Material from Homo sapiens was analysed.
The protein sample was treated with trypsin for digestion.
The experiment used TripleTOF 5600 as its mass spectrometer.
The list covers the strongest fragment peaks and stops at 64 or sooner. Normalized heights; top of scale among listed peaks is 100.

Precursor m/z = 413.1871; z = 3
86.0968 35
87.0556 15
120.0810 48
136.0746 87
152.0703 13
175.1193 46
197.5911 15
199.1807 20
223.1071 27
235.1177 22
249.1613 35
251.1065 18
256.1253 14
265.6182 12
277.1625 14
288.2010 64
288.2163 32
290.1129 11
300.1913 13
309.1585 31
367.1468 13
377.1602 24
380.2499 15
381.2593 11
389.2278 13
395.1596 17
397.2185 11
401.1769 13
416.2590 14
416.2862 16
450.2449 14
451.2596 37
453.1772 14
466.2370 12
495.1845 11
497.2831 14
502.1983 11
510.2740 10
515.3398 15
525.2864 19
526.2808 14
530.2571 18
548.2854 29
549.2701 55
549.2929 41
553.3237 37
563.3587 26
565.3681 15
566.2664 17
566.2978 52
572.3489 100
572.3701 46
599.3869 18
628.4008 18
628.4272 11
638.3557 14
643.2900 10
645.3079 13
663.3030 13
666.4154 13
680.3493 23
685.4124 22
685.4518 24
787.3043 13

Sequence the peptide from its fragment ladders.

Precursor record: m/z 413.1871 | charge 3+ | neutral mass 1236.539 Da.

y series, read from the C-terminus, beginning at water plus a proton (19.018):
y1 175.1193: +156.1015 = R
y2 288.2010: +113.0817 = L/I
y3 451.2596: +163.0586 = Y
y4 566.2978: +115.0382 = D
y5 680.3493: +114.0515 = N
Step from the final y ion to the whole peptide (MH+): 557.20 = a stretch that the mass alone does not identify

For the b series, read from the N-terminus and start from a proton (1.007):
b2 251.1065: +250.0992 = perhaps S + Y (order unknown)
b4 395.1596: +144.0531 = perhaps G + S (order unknown)
b? 787.3043: +392.1447 = a stretch that the mass alone does not identify
The whole peptide (MH+ - H2O) lies 432.23 above the last b ion, matching a stretch that the mass alone does not identify

Across the two ladders, b 395.1596 to the complement of y 680.3493: 163.05 = Y

That gives (250.0992 Da)(144.0531 Da)YNDYLR; these steps do not settle the rest. Each L may be isoleucine.

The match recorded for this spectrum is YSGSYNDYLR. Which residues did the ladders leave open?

Gap 250.0992 -> YS (250.095)
Gap 144.0531 -> GS (144.053)
The whole peptide comes to 1236.541 Da, against 1236.539 measured.

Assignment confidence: high
Ion assignments: [(86.0968, "Imm-L/I"), (87.0556, "Imm-N"), (136.0746, "Imm-Y"), (175.1193, "y1"), (223.1071, "a2"), (251.1065, "b2"), (288.2010, "y2"), (290.1129, "b3-H2O"), (395.1596, "b4"), (451.2596, "y3"), (548.2854, "y4-H2O"), (549.2701, "y4-NH3"), (566.2978, "y4"), (663.3030, "y5-NH3"), (680.3493, "y5"), (787.3043, "b7")]